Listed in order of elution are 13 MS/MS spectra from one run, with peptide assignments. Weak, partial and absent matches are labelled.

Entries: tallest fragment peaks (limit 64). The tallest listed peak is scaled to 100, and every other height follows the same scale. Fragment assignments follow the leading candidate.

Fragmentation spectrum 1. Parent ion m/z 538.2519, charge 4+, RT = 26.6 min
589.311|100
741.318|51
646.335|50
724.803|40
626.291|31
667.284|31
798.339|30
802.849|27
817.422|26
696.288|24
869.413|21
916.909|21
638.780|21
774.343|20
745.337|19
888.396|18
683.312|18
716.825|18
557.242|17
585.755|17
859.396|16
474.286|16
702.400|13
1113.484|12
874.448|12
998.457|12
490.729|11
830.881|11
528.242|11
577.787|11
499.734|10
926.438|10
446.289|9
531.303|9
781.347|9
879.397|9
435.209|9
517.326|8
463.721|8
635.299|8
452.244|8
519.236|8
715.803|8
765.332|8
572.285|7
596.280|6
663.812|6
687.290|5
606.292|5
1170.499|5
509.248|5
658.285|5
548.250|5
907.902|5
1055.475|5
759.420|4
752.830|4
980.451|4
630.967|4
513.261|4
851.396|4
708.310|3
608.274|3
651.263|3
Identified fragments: none
Peptide: none found

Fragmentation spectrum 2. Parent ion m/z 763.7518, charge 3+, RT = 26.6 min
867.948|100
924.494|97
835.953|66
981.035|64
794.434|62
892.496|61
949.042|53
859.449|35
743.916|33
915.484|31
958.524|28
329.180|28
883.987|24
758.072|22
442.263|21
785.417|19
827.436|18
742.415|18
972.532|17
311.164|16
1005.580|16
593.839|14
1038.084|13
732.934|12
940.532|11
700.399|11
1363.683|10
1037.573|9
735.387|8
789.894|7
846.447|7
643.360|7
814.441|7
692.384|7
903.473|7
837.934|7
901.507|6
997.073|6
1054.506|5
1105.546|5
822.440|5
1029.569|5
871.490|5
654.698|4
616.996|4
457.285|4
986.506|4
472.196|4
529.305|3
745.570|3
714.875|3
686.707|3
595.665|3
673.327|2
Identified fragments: 867.948 y16++, 924.494 y17++ +I, 981.035 y18++ +L, 1037.573 y19++ +L, 329.180 b3 +NTL, 442.263 b4 +L, 714.875 y14-NH3++, 859.449 y16-NH3++, 915.484 y17-H2O++, 972.532 y18-NH3++, 827.436 b7-NH3, 758.072 precursor-NH3+++, 1038.084 y19++ 13C
Peptide: NTLLIM[+57.0215]TSNVGSSVIEKGGRR (doubtful); or NTLLIMTSNVGSSVIEK[+57.0215]GGRR (doubtful); or NTLLIMTSNVGSSVIE[+57.0215]KGGRR (doubtful)

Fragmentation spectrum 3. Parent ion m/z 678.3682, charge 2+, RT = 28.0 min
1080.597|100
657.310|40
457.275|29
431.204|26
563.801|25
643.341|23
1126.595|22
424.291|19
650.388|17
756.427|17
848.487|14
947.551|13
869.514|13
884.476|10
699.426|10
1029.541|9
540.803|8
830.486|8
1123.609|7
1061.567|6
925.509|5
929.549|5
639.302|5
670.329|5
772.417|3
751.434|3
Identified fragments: 657.310 y6, 884.476 y8 +KV, 1080.597 y10 +PV, 540.803 y10++, 699.426 b6, 925.509 b8 +PE, 1123.609 b10 +PT, 639.302 y6-H2O, 424.291 internal PVKV, 650.388 internal PVKVPE
Peptide: FQPVKVPEPTVD (fairly confident)
Elemental formula: C63H98N14O19 | Theoretical neutral mass: 1354.7133 Da | Bond coverage: 5 of 11 | Protein match: Chaperone protein ClpC1, chloroplastic (CLPC1, Q9FI56) | Cleavage: one end was not made by the enzyme

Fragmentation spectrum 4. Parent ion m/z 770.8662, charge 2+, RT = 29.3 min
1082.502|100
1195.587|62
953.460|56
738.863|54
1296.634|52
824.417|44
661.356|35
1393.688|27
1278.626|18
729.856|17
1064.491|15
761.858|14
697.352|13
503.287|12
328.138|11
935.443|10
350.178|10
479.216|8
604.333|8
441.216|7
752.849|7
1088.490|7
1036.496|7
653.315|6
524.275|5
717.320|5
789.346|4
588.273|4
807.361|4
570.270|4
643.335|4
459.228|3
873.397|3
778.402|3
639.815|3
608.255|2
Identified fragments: 503.287 y4, 604.333 y5 +T, 661.356 y6 +G, 824.417 y7 +Y, 953.460 y8 +E, 1082.502 y9 +E, 1195.587 y10 +L, 1296.634 y11 +T, 1393.688 y12 +P, 697.352 y12++, 459.228 b4, 588.273 b5 +E, 717.320 b6 +E, 935.443 y8-H2O, 1064.491 y9-H2O, 1278.626 y11-H2O, 639.815 y11-H2O++, 441.216 b4-H2O, 524.275 b5-CH4SO, 653.315 b6-CH4SO, 873.397 b8-CH4SO, 1088.490 b10-CH4SO, 738.863 precursor-CH4SO++, 761.858 precursor-H2O++
Peptide: M[+15.9949]PTLEEYGTNLT[+27.9949]K (leaning); or M[+15.9949]PTLEEYGT[+27.9949]NLTK (doubtful)

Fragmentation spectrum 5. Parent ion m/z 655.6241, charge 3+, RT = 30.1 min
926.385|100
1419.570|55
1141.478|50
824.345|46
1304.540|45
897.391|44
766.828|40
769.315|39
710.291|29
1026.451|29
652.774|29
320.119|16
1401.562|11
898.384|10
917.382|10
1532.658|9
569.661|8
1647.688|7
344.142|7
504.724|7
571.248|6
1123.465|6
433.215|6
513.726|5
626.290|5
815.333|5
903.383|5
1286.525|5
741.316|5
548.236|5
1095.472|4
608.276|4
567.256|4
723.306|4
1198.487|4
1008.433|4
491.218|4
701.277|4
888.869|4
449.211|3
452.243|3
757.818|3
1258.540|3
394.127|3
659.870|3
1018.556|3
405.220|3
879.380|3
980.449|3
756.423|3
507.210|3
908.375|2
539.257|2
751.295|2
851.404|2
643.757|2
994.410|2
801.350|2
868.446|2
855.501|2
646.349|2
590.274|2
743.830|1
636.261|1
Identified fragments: 567.256 y4, 769.315 y6 +DS, 449.211 y7++ +K, 1026.451 y8 +E, 513.726 y8++, 1141.478 y9 +D, 571.248 y9++, 1304.540 y10 +Y, 652.774 y10++, 1419.570 y11 +D, 710.291 y11++, 1532.658 y12 +L, 766.828 y12++, 1647.688 y13 +D, 824.345 y13++, 926.385 y15++ +GF, 433.215 b4, 751.295 y6-H2O, 1008.433 y8-H2O, 504.724 y8-H2O++, 1123.465 y9-H2O, 1286.525 y10-H2O, 643.757 y10-H2O++, 1401.562 y11-H2O, 701.277 y11-H2O++, 757.818 y12-H2O++, 815.333 y13-H2O++, 888.869 y14-H2O++, 917.382 y15-H2O++, 590.274 b10-NH3++, 394.127 internal DYD, 491.218 internal FDLD, 507.210 internal DLDY
Peptide: IGFDLDYDEKDSS[+27.9949]YNR (doubtful); or IGFDLDYDEKDS[+27.9949]SYNR (doubtful)

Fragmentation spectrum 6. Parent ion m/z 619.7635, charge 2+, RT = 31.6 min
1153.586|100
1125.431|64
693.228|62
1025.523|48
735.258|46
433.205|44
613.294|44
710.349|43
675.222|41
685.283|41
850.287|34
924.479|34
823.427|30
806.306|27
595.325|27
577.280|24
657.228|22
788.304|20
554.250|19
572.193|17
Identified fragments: 554.250 y4, 693.228 y5 +D[+23.9581], 806.306 y6 +L, 1125.431 y9 +GFD, 433.205 b4, 685.283 b6 +LD[+23.9581], 675.222 y5-H2O, 788.304 y6-H2O
Peptide: IGFDLDYDEK plus an aluminium ion in place of three protons (+23.958 Da), site not determined (tentative)

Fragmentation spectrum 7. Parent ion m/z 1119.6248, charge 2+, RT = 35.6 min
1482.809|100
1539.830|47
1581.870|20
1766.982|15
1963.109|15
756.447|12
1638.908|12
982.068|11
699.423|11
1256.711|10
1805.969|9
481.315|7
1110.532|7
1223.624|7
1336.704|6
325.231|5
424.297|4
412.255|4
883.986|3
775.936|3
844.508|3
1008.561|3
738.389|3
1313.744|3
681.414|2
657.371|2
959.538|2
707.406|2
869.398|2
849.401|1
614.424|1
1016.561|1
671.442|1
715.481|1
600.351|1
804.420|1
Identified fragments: 614.424 y5, 715.481 y6 +T, 844.508 y7 +E, 959.538 y8 +D, 1256.711 y11 +PTV, 1539.830 y13 +PE[+57.0215], 1638.908 y14 +V, 1766.982 y15 +K, 883.986 y15++, 1963.109 y17 +PV, 982.068 y17++, 600.351 b5, 699.423 b6 +V, 681.414 b6-H2O, 707.406 internal PVKVPE[+57.0215]
Peptide: FQPVKVPE[+57.0215]PTVDETIQILK (doubtful); or FQPVKVPEPTVD[+57.0215]ETIQILK (doubtful); or FQPVK[+57.0215]VPEPTVDETIQILK (doubtful)

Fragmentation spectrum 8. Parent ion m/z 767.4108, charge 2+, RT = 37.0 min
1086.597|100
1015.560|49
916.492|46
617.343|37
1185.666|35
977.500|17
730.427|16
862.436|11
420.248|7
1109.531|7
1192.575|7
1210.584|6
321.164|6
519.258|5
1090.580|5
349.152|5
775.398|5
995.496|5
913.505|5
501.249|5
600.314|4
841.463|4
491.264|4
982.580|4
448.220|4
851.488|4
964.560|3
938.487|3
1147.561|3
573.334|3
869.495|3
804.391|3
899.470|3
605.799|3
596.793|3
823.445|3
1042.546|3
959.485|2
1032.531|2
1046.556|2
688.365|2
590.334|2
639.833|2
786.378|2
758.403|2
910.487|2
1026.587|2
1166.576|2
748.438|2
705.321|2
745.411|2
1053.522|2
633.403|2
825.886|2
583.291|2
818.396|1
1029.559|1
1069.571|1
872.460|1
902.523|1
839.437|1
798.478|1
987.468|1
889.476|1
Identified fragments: 617.343 y5, 730.427 y6 +I, 916.492 y7 +E[+57.0215], 1015.560 y8 +V, 1086.597 y9 +A, 1185.666 y10 +V, 349.152 b4, 448.220 b5 +V, 519.258 b6 +A, 804.391 b8 +VE[+57.0215], 1069.571 y9-NH3, 501.249 b6-H2O, 600.314 b7-H2O, 786.378 b8-H2O, 899.470 b9-H2O, 491.264 a6, 758.403 precursor-H2O++
Peptide: GSGFVAVE[+57.0215]IPFTPR (tentative)

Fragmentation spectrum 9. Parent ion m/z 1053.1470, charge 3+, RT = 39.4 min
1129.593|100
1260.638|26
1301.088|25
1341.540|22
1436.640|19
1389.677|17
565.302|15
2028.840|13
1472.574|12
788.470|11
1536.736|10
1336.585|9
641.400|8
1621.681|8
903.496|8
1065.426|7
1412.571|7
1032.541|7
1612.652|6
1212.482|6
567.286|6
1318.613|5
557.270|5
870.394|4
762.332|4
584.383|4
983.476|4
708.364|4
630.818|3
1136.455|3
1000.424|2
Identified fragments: 584.383 y6, 641.400 y7 +G, 788.470 y8 +F, 903.496 y9 +D, 1032.541 y10 +E, 1129.593 y11 +P, 565.302 y11++, 1260.638 y12 +M, 630.818 y12++, 1389.677 y13 +E, 1536.736 y14 +F, 1301.088 y22++, 1336.585 y23++ +A, 1436.640 y25++ +AE, 557.270 b5, 1318.613 b11, 1621.681 b13 +C[+57.0215]E[+14.0157], 2028.840 b16 +FEM, 762.332 internal PDEKYE
Peptide: VWAEAPDEKYEC[+57.0215]E[+14.0157]FEMPEDFGPVGAIK (tentative); or VWAEAPDEK[+14.0157]YEC[+57.0215]EFEMPEDFGPVGAIK (doubtful); or VWAEAPDE[+14.0157]KYEC[+57.0215]EFEMPEDFGPVGAIK (doubtful); or VWAEAPDEKYE[+14.0157]C[+57.0215]EFEMPEDFGPVGAIK (doubtful)

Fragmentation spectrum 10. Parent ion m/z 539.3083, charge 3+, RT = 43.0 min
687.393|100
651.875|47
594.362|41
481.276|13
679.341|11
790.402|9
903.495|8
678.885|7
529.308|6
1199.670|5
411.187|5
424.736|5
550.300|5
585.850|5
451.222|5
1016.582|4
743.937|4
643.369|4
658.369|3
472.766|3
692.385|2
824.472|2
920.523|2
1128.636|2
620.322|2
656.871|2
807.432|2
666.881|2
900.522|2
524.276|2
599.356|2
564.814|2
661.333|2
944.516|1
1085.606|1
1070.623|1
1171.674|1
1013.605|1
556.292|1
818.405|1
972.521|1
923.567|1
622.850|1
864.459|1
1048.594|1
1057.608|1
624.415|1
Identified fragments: none
Peptide: no peptide assigned

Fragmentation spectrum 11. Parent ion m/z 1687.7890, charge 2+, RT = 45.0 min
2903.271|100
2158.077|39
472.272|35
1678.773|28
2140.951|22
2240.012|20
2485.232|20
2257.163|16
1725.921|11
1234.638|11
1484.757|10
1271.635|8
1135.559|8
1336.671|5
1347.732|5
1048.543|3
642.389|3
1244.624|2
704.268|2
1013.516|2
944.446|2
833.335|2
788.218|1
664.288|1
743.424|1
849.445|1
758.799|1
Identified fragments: 472.272 y4, 642.389 y6 +GI, 743.424 y7 +T, 1048.543 y9 +SW[+31.9898], 1135.559 y10 +S, 1234.638 y11 +V, 1347.732 y12 +I, 1484.757 y13 +H, 1725.921 y15 +IQ, 2158.077 y19, 2257.163 y20 +V, 2485.232 y22 +PM, 1271.635 y23++ +G, 704.268 b7, 2140.951 b20, 2240.012 b21 +V, 2903.271 b27, 1678.773 precursor-H2O++
Peptide: AESETGEEGPMVTESDIQHIVSSW[+31.9898]TGIPVEK (tentative)

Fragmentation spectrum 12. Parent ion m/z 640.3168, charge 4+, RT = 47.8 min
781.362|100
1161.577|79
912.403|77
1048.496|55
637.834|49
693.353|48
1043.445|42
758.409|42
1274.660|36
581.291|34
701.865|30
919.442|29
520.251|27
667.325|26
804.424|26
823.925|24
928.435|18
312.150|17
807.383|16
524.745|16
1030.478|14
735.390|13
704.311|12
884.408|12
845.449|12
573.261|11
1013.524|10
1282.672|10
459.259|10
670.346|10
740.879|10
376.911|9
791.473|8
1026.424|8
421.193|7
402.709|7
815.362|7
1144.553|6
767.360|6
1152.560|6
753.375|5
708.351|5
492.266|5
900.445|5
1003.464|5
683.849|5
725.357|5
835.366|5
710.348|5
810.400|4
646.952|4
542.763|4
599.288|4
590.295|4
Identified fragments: 804.424 y7, 402.709 y7++, 919.442 y8 +D, 1048.496 y9 +E, 524.745 y9++, 1161.577 y10 +L, 581.291 y10++, 1274.660 y11 +I, 637.834 y11++, 701.865 y12++ +Q, 758.409 y13++ +L, 823.925 y14++ +M, 520.251 b5, 667.325 b6 +F, 781.362 b7 +N, 912.403 b8 +M, 1043.445 b9 +M, 1030.478 y9-H2O, 1144.553 y10-NH3, 693.353 y12-NH3++, 1026.424 b9-NH3, 884.408 a8, 704.311 internal PDVFNM
Peptide: AHPDVFNMMLQILEDGRLTDS[+27.9949]K (tentative); or AHPDVFNMMLQILEDGRLT[+27.9949]DSK (doubtful)

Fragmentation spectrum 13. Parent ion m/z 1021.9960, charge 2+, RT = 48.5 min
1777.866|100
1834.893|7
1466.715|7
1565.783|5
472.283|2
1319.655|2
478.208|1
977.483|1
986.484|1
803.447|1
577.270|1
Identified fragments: 1319.655 y11, 1466.715 y12 +F, 1565.783 y13 +V, 1777.866 y15 +PD, 986.484 y16++ +H[+57.0215], 478.208 b4, 577.270 b5 +V, 977.483 y16-H2O++
Peptide: AH[+57.0215]PDVFNMMLQILEDGR (doubtful); or [+57.0215]-AHPDVFNMMLQILEDGR (doubtful)

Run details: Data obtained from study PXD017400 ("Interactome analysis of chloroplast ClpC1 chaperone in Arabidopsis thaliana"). Sample source (organism): Arabidopsis thaliana. Enzyme used for proteolysis: trypsin. Spectrometer: Q Exactive.